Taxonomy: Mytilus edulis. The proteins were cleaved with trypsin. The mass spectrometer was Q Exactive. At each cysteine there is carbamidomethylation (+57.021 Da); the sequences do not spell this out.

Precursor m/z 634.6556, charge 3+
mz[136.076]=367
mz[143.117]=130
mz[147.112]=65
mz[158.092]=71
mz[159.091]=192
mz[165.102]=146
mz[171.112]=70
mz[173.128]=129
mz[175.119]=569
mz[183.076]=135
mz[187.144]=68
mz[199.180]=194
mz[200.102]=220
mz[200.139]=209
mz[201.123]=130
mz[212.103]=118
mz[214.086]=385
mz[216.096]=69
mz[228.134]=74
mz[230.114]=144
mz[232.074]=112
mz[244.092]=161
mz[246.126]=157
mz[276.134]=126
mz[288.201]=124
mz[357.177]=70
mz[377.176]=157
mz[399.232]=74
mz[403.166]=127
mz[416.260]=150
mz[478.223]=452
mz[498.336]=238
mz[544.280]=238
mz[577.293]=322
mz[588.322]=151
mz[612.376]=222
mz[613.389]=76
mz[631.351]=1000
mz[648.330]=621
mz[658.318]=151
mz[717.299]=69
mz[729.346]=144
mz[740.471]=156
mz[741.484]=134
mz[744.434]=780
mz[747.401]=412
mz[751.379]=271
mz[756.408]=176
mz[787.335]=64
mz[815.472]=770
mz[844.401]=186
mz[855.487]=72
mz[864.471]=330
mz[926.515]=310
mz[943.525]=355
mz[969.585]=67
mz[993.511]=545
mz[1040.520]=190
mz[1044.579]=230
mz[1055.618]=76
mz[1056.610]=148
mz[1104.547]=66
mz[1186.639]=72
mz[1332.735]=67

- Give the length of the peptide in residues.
  Its length is 17 residues.

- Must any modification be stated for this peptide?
  Nope.

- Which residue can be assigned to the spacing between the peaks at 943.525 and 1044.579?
  Peak-to-peak difference 101.054; matches threonine (T), residue mass 101.048.

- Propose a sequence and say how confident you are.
  AQNELCAATQALSQQLR
Est. probability: 99%

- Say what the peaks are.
  y1-17 158.09
y1 175.12
b2-17 183.08
b2 200.10
y2 288.20
NEL internal 357.18
y3-17 399.23
ELC internal 403.17
y3 416.26
y5 631.35
y6 744.43
b7 787.34
y7 815.47
y8 943.53
y9 1044.58
y11 1186.64
Looks chimeric with: FM[Oxidation]CLEFSEVKNPLLR, charge 3, m/z 633.66; its peaks: y4 498.34, y5 612.38, y6 740.47, y9 1055.62